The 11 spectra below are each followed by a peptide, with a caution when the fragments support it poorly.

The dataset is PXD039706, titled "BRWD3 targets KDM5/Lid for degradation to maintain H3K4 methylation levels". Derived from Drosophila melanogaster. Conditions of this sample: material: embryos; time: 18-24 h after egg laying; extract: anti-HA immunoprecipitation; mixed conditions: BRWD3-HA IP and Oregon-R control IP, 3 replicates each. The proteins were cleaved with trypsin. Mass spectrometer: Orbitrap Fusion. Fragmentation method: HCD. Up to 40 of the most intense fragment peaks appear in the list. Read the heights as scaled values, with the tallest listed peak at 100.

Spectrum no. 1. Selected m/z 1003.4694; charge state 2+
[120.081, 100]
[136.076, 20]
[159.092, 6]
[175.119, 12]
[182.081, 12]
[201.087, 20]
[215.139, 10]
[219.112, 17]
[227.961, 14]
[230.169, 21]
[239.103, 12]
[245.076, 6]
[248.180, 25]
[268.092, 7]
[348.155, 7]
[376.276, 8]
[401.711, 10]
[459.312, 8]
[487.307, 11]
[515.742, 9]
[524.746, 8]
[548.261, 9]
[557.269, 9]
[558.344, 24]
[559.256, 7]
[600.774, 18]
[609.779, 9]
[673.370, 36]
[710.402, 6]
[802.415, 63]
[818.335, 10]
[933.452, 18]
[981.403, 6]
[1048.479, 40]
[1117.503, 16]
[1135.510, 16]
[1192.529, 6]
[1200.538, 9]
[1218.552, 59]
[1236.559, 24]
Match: unidentified

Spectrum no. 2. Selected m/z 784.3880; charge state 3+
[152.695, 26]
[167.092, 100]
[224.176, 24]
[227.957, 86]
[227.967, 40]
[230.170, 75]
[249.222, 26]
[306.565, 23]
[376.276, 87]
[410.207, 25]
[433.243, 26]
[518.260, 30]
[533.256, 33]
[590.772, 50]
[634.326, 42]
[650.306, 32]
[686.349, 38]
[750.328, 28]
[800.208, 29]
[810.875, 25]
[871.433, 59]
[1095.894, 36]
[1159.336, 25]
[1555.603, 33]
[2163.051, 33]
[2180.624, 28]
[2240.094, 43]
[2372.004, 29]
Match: [TMT6plex]-C[Carbamidomethyl]AGPAGQH[Carbamidomethyl]DFGDEFTVK[TMT6plex] - tentative
Peak assignments: [(230.170, "tag ion"), (376.276, "y_1"), (433.243, "a_2"), (518.260, "b_3"), (533.256, "b_8++"), (590.772, "b_9++"), (686.349, "b_5"), (750.328, "b_12++"), (871.433, "b_7")]

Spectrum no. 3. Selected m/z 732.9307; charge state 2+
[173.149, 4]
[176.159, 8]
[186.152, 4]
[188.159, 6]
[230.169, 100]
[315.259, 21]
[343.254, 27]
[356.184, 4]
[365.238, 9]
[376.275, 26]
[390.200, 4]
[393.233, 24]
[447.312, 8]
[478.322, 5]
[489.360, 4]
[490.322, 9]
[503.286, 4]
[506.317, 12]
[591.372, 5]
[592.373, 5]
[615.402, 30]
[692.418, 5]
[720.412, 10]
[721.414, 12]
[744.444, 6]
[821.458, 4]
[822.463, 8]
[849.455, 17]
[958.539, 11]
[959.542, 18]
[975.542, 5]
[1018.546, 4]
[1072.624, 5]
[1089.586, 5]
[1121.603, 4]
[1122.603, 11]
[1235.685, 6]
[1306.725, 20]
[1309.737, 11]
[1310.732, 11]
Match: [TMT6plex]-IFTEEPAAK[TMT6plex] at M+1 - firm
Peak assignments: [(230.169, "tag ion"), (315.259, "a_1"), (343.254, "b_1"), (376.275, "y_1"), (447.312, "y_2"), (490.322, "b_2"), (591.372, "b_3"), (592.373, "b_3 iso1"), (615.402, "y_4"), (692.418, "a_4"), (720.412, "b_4"), (721.414, "b_4 iso1"), (744.444, "y_5"), (821.458, "a_5"), (822.463, "a_5 iso1"), (849.455, "b_5"), (1121.603, "y_8"), (1122.603, "y_8 iso1")]

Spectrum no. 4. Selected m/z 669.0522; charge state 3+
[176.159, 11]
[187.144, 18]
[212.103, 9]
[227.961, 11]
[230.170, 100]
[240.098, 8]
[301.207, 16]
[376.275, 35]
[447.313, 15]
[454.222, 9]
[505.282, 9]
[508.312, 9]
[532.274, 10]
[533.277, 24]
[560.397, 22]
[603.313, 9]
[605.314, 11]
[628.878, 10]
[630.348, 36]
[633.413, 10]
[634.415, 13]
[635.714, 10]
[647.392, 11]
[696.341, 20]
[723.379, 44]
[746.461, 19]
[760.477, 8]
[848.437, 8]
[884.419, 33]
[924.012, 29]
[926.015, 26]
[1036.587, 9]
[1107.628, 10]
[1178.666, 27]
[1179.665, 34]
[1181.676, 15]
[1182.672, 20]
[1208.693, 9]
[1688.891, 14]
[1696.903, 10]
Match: [TMT6plex]-K[Succinyl]K[TMT6plex]AEEDADLAK[TMT6plex] - fair
Peak assignments: [(230.170, "tag ion"), (376.275, "y_1"), (447.313, "y_2"), (508.312, "b_4++"), (560.397, "y_3"), (630.348, "b_6++"), (723.379, "b_8++"), (746.461, "y_5")]

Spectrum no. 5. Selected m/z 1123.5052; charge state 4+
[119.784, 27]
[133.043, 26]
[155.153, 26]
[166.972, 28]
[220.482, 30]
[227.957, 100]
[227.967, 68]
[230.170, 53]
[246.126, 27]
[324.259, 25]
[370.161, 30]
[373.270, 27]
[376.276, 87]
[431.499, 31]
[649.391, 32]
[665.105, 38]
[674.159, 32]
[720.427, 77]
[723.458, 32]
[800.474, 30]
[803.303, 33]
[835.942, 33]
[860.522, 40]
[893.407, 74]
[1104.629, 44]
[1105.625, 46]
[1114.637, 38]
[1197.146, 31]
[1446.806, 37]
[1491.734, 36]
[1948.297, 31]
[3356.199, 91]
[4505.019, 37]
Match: [TMT6plex]-C[Carbamidomethyl]TC[Carbamidomethyl]IEPYNGDPYSTGC[Carbamidomethyl]RPEC[Carbamidomethyl]IYSSEC[Carbamidomethyl]PSSLAC[Carbamidomethyl]IK[TMT6plex] at M+1 - tentative / [TMT6plex]-C[Carbamidomethyl]TC[Carbamidomethyl]IEPYN[Deamidated]GDPYSTGC[Carbamidomethyl]RPEC[Carbamidomethyl]IYSSEC[Carbamidomethyl]PSSLAC[Carbamidomethyl]IK[TMT6plex] - speculative
The extra dalton could be deamidation or an isotope peak.
Peak assignments, assuming the first: [(133.043, "imm. C(cam)"), (230.170, "tag ion"), (376.276, "y_1"), (649.391, "y_3"), (720.427, "y_4"), (893.407, "b_5"), (1104.629, "y_8"), (1105.625, "y_8 iso1")]

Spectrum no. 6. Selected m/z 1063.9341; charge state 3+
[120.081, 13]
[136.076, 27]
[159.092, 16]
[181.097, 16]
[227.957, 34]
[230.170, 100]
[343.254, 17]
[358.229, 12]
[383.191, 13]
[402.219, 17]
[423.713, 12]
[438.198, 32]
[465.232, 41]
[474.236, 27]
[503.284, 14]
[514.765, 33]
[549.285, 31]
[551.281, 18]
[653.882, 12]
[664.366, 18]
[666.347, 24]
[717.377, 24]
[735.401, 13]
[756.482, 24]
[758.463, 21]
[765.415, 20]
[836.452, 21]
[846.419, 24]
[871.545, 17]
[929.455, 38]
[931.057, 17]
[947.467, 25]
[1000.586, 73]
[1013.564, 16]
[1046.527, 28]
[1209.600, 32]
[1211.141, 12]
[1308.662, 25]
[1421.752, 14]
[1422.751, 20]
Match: [TMT6plex]-GDFPAETVYVLPTLSK[TMT6plex]PPQDILALF - good
Peak assignments: [(120.081, "imm. F"), (136.076, "imm. Y"), (230.170, "tag ion"), (402.219, "b_2"), (438.198, "internal PPQD"), (549.285, "b_3"), (551.281, "internal PPQDI"), (664.366, "internal PPQDIL"), (717.377, "b_5"), (756.482, "internal PTLSK[TMT6plex]"), (846.419, "b_6"), (929.455, "b_7-H2O"), (947.467, "b_7"), (1013.564, "y_9"), (1046.527, "b_8"), (1209.600, "b_9"), (1308.662, "b_10"), (1421.752, "b_11"), (1422.751, "b_11 iso1")]

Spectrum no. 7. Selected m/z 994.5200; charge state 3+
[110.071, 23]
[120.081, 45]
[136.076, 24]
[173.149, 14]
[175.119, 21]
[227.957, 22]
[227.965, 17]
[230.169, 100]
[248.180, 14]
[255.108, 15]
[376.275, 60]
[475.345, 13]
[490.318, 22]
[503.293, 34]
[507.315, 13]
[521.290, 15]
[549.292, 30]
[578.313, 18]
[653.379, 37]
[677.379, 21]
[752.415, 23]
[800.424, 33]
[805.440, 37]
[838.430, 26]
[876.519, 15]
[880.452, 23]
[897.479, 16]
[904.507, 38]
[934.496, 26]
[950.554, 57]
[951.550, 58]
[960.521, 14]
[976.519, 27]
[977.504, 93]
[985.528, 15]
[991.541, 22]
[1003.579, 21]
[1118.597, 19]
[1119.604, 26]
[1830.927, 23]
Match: [TMT6plex]-YQGVQVVN[Deamidated]GSQSFNQYPSIYNK[TMT6plex] at M+2 - fair / [TMT6plex]-YQGVQVVNGSQSFNQYPSIYNK[TMT6plex] at M+3 - speculative
The extra dalton could be deamidation or an isotope peak.
Peak assignments, assuming the first: [(120.081, "imm. F"), (136.076, "imm. Y"), (230.169, "tag ion"), (376.275, "y_1"), (490.318, "y_2"), (521.290, "b_2"), (578.313, "b_3"), (653.379, "y_3"), (677.379, "b_4"), (805.440, "b_5"), (876.519, "a_6"), (904.507, "b_6"), (950.554, "y_6"), (951.550, "y_6 iso1"), (1003.579, "b_7"), (1118.597, "b_8"), (1119.604, "b_8 iso1")]

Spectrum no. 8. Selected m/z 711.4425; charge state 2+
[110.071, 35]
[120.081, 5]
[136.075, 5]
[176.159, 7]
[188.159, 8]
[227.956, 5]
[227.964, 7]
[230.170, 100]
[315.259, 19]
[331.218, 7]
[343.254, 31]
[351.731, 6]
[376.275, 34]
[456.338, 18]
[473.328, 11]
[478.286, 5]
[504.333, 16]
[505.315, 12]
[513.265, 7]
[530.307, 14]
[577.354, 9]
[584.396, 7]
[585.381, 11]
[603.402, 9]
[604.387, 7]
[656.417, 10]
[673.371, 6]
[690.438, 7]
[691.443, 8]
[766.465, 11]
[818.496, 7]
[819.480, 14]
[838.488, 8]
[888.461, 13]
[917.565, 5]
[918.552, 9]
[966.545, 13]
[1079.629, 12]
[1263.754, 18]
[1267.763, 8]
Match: [TMT6plex]-LIQ[Deamidated]AYVQK[TMT6plex] - fair
Peak assignments: [(136.075, "imm. Y"), (230.170, "tag ion"), (315.259, "a_1"), (343.254, "b_1"), (376.275, "y_1"), (456.338, "b_2"), (504.333, "y_2"), (585.381, "b_3"), (603.402, "y_3"), (656.417, "b_4"), (766.465, "y_4"), (819.480, "b_5"), (918.552, "b_6"), (966.545, "y_6"), (1079.629, "y_7")]

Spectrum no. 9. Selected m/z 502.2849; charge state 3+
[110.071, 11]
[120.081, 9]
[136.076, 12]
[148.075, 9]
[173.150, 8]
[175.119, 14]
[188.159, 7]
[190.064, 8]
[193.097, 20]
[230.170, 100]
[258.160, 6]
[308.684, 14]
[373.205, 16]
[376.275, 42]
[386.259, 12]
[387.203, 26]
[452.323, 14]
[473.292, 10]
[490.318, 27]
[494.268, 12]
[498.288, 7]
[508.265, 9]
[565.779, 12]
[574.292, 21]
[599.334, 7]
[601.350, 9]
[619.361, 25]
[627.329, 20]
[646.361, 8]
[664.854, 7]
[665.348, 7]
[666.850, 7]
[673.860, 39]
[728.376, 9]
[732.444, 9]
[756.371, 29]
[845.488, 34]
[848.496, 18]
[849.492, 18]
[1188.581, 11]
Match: [TMT6plex]-Q[Deamidated]REEIENK[TMT6plex] - firm
Peak assignments: [(230.170, "tag ion"), (258.160, "b_2++"), (376.275, "y_1"), (387.203, "b_4++"), (473.292, "y_2-NH3"), (490.318, "y_2"), (498.288, "b_2-NH3"), (508.265, "b_6++"), (601.350, "y_3-H2O"), (619.361, "y_3"), (627.329, "b_3-NH3"), (732.444, "y_4"), (756.371, "b_4-NH3")]

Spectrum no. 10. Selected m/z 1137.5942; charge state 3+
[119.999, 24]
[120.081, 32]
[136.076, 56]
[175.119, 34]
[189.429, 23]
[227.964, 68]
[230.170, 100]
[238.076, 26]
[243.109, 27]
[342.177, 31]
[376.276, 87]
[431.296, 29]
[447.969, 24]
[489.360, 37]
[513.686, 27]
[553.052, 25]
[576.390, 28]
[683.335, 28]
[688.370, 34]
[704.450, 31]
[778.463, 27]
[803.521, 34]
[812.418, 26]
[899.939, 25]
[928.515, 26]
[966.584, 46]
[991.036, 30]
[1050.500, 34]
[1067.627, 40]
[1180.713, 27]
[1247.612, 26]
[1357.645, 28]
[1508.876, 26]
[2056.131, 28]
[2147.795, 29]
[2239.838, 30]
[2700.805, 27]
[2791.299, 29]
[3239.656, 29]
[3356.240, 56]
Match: [TMT6plex]-TDLEM[Oxidation]QSIEAASTSDAVSFITYVQSLK[TMT6plex] at M+2 - good
Peak assignments: [(120.081, "imm. F"), (136.076, "imm. Y"), (230.170, "tag ion"), (376.276, "y_1"), (489.360, "y_2"), (576.390, "y_3"), (688.370, "b_4"), (704.450, "y_4"), (803.521, "y_5"), (966.584, "y_6"), (1050.500, "b_7"), (1067.627, "y_7"), (1180.713, "y_8")]

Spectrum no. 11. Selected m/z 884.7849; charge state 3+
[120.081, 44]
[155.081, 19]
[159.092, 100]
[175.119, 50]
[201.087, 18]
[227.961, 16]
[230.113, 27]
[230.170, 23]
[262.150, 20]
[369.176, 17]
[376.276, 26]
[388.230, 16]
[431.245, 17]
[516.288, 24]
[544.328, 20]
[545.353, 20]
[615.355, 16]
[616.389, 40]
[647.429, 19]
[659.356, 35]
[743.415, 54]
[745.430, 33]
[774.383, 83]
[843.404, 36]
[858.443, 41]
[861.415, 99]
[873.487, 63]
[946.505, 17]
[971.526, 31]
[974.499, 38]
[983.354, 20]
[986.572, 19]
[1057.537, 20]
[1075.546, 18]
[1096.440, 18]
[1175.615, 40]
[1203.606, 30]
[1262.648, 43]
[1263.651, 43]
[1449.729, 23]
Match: [TMT6plex]-SNLDDSITQWSGFLDQVQNVR at M+1 - firm
Peak assignments: [(120.081, "imm. F"), (159.092, "imm. W"), (175.119, "y_1"), (230.113, "internal TQ"), (230.170, "tag ion"), (388.230, "y_3"), (431.245, "b_2"), (516.288, "y_4"), (544.328, "b_3"), (615.355, "y_5"), (659.356, "b_4"), (743.415, "y_6"), (774.383, "b_5"), (843.404, "b_6-H2O"), (858.443, "y_7"), (861.415, "b_6"), (946.505, "a_7"), (971.526, "y_8"), (974.499, "b_7"), (1057.537, "b_8-H2O"), (1075.546, "b_8"), (1175.615, "y_10"), (1203.606, "b_9"), (1262.648, "y_11"), (1263.651, "y_11 iso1")]